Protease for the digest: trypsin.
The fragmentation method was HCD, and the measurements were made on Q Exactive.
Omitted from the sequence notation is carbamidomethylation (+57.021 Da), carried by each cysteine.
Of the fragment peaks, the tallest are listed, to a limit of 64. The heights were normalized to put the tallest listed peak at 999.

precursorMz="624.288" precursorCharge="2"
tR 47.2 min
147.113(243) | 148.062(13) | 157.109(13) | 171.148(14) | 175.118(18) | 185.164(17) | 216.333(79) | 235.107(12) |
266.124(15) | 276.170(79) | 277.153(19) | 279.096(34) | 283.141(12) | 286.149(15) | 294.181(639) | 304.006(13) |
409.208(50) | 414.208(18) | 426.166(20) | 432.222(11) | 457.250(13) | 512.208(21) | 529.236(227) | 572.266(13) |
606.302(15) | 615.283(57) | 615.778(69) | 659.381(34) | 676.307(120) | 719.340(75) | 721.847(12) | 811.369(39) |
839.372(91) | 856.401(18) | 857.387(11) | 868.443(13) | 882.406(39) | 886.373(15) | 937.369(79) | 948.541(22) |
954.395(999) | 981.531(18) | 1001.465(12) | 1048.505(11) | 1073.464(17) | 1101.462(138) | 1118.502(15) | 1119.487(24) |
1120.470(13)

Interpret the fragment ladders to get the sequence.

Precursor m/z 624.288, charge 2+, neutral mass 1246.561 Da.

y ladder from the C-terminus, baseline water + proton = 19.018:
y1 147.113: +128.095 = K
y2 294.181: +147.068 = F
y3 409.208: +115.027 = D
y4 572.266: +163.058 = Y
y5 719.340: +147.074 = F
End of the y ladder to MH+: 528.23 = a gap of unknown composition

b ions read from the N-terminal end; the starting point is a proton (1.007):
b2 286.149: +285.142 = maybe E + R, or V + W; order not shown
b3 414.208: +128.059 = Q
b4 529.236: +115.028 = D
b5 676.307: +147.071 = F
b6 839.372: +163.065 = Y
b7 954.395: +115.023 = D
b8 1101.462: +147.067 = F
Subtract the last b ion from the whole peptide (MH+, less water): 128.10 = K

Putting the steps together: <gap 285.142>QDFYDFK. This is not a full sequence.

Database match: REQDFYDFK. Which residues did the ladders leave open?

RE accounts for the 285.142 gap (calc. 285.144).
Calculated mass 1246.562 Da; observed 1246.561 Da.

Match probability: 0.99
Matched peaks:
* 147.113 = y1
* 276.170 = y2-H2O
* 277.153 = y2-NH3
* 279.096 = YD internal
* 286.149 = b2
* 294.181 = y2
* 409.208 = y3
* 414.208 = b3
* 426.166 = DFY internal
* 512.208 = b4-NH3
* 529.236 = b4
* 572.266 = y4
* 615.283 = parent-H2O(2+)
* 615.778 = parent-NH3(2+)
* 676.307 = b5
* 719.340 = y5
* 811.369 = a6
* 839.372 = b6
* 937.369 = b7-NH3
* 954.395 = b7
* 1073.464 = y8-H2O
* 1101.462 = b8